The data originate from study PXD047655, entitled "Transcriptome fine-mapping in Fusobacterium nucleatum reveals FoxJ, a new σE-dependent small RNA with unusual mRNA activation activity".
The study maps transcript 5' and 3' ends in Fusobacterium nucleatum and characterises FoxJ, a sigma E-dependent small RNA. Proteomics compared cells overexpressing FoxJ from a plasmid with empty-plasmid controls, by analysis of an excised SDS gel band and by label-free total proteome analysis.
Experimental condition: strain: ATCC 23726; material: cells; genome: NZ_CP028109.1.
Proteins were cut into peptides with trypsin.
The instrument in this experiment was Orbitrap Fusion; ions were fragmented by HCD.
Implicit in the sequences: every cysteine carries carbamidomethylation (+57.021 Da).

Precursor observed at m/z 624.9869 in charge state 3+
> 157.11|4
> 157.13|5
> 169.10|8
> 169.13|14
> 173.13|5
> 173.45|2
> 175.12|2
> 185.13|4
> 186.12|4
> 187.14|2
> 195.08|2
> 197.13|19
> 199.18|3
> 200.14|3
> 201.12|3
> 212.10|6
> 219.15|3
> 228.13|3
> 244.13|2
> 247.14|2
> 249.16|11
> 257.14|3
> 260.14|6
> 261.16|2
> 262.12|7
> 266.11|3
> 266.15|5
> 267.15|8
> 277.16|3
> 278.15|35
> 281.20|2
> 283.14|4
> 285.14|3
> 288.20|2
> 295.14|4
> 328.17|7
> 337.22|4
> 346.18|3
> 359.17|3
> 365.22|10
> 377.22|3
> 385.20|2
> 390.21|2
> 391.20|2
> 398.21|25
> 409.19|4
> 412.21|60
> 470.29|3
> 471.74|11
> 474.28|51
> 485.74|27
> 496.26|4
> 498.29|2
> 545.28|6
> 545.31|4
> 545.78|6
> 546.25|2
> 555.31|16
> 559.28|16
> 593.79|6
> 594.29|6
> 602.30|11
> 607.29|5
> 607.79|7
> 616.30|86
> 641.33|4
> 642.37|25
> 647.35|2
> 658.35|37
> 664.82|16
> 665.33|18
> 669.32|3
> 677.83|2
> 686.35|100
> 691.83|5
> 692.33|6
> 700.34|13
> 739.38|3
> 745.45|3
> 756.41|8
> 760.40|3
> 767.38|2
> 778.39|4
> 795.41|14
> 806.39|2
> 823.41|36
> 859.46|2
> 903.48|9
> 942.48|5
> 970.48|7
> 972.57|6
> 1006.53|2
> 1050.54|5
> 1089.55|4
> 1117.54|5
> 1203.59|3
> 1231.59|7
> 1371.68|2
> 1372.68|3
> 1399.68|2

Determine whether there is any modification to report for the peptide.
No modifications to list.

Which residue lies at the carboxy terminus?
Lysine (K)

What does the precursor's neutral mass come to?
1871.939 Da; that is (m/z − 1.00728) times 3.

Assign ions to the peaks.
y2 +MK: 278.15
y3 +V: 377.22
y4 +P: 474.28
y5 +A: 545.31
y6 +P: 642.37
y7 +N: 756.41
y8 +F: 903.48
y9 +F: 1050.54
b3 +RPM: 385.20
b4 +I: 498.29
b5 +G: 555.31
b6 +M: 686.35
b7 +H: 823.41
b7(2+): 412.21
b8 +F: 970.48
b8(2+): 485.74
b9 +F: 1117.54
b9(2+): 559.28
b10 +N: 1231.59
b10(2+): 616.30
b11(2+) +P: 664.82
b12 +A: 1399.68
b12(2+): 700.34
y2-H2O: 260.14
y7-NH3: 739.38
b6-NH3: 669.32
b7-NH3: 806.39
b10-H2O(2+): 607.29
b10-NH3(2+): 607.79
b12-NH3(2+): 691.83
a4: 470.29
a6: 658.35
a7: 795.41
a8: 942.48
a9: 1089.55
a10: 1203.59
a12: 1371.68
internal PA: 169.10
internal PV-CO: 169.13
internal PV: 197.13
internal NP: 212.10
internal HF-CO: 257.14
internal FN: 262.12
internal PAP: 266.15
internal FF-CO: 267.15
internal NPA: 283.14
internal HF: 285.14
internal FF: 295.14
internal PVM: 328.17
internal FNP: 359.17
internal PAPV: 365.22
internal FFN: 409.19
internal PAPVM: 496.26
internal HFFN: 546.25
b11(2+)+i: 665.33
b12-NH3(2+)+i: 692.33
a12+i: 1372.68

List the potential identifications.
1. RPMIGMHFFNPAPVMK 99%

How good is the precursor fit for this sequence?
That is an error of +1.5 ppm, since the calculated m/z is 624.9860.

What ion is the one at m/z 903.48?
The annotation at m/z 903.48 is y8, which stands for the last 8 residues (FNPAPVMK), charge 1+.

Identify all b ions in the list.
b3, b4, b5, b6, b7, b8, b9, b10, b11 and b12.